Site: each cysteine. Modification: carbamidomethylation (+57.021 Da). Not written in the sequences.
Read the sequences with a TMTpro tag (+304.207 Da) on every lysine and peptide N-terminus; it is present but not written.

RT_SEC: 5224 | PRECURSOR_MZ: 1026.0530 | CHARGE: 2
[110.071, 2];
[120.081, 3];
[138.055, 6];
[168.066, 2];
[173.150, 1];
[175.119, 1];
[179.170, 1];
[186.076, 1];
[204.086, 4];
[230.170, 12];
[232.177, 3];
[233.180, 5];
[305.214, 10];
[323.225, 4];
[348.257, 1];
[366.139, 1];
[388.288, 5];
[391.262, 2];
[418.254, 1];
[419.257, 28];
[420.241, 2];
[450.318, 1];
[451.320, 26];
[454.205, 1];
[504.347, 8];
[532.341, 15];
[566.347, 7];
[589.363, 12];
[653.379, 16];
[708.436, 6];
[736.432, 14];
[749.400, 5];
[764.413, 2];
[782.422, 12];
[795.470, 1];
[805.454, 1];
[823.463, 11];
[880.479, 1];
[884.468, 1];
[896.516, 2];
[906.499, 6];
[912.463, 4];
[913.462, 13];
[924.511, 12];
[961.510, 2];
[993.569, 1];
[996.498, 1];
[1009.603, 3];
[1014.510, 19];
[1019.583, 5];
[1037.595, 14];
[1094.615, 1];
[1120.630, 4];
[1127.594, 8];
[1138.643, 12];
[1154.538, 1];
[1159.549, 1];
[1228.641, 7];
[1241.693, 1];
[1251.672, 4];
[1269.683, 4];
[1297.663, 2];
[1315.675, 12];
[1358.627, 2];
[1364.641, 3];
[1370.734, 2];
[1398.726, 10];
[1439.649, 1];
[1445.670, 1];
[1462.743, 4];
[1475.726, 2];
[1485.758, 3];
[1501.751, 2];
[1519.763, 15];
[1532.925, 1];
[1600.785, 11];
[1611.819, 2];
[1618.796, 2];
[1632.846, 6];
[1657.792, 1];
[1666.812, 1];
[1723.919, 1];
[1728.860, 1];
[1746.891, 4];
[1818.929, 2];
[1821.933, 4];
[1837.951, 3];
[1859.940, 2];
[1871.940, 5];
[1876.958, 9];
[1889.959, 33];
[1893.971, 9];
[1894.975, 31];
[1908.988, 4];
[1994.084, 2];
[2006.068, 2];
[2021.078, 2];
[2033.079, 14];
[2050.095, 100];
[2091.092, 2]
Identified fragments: F immonium (120.081), intact tag (305.214), a1 (391.262), b1 (419.257), y1 (451.320), a2 (504.347), b2 (532.341), y2 (566.347), b3 (589.363), y3 (653.379), a4 (708.436), b4 (736.432), y4-H2O (764.413), y4 (782.422), a5 (795.470), b5-H2O (805.454), b5 (823.463), a6 (896.516), b6-H2O (906.499), y5 (913.462), b6 (924.511), y6-H2O (996.498), a7 (1009.603), y6 (1014.510), b7-H2O (1019.583), b7 (1037.595), b8-H2O (1120.630), y7 (1127.594), b8 (1138.643), y8 (1228.641), a9 (1241.693), b9-H2O (1251.672), b9 (1269.683), y9-H2O (1297.663), y9 (1315.675), a10 (1370.734), b10 (1398.726), y10 (1462.743), b11 (1485.758), y11-H2O (1501.751), y11 (1519.763), b12 (1600.785), y12 (1632.846)
Putative peptide: NIGFSTLTMESDK
Est. probability: 99%
Alternatives: -
Modifications: only the fixed ones
Chemical formula: C77[13C]14H149N17[15N]4O29S
Precursor mass error: +0.6 ppm
From protein: Clathrin heavy chain 1 (Cltc, P11442)
Position in protein: 24-36
Observed mass: 2050.091 Da
Specificity: one end was not made by the enzyme

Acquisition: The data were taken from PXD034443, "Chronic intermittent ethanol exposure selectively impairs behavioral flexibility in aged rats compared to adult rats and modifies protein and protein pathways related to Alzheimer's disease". Sample from Rattus norvegicus. Experimental condition: material: hippocampus; time: young adult (8 weeks old at start); tmt mix: ethanol gavage and water gavage rats; fraction: 7. Proteins were digested with trypsin. Tandem mass spectra were obtained on Q Exactive HF.